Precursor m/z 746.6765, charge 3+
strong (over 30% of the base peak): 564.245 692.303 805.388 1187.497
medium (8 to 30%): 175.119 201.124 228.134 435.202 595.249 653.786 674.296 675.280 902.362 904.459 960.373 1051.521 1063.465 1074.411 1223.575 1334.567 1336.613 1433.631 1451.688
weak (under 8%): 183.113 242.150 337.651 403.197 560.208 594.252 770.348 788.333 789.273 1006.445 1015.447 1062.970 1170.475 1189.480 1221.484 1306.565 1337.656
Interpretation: not identified
Measured neutral mass: 2237.008 Da

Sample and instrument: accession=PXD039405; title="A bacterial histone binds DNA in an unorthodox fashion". Sample details: organism: Bdellovibrio bacteriovorus; material: cells; extract: whole cell extract; method: Q Exactive, HCD, 120 min gradient. Digestion was done with trypsin. Method used for fragmentation: HCD.